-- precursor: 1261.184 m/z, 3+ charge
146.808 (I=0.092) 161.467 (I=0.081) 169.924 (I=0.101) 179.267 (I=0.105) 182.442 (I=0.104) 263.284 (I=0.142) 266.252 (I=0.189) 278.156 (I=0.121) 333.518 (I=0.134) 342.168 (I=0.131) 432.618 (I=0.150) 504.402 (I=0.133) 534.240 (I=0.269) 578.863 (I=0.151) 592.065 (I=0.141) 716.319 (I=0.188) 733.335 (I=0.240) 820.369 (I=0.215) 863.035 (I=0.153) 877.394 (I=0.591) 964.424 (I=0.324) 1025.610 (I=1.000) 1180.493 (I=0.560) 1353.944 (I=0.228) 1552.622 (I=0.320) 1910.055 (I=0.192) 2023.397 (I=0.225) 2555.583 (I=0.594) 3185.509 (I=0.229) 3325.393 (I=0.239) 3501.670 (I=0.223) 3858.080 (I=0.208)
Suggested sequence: AEELSGEGGPAAGDADLMDNSNQEDQDTSGSAQEEEK
ID confidence: 60%
Neutral mass: 3780.530 Da
Assignments: 877.394 (y8) | 1180.493 (y11) | 964.424 (y9) | 1552.622 (y14) | 534.240 (y4) | 733.335 (y6) | 820.369 (y7) | 716.319 (b7)

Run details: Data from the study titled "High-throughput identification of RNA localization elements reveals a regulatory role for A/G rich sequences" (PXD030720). Material from Mus musculus was analysed. For digestion, trypsin was used. Which instrument? Q Exactive HF. Fragment m/z values are singly charged equivalents where a charge could be assigned, and as recorded otherwise.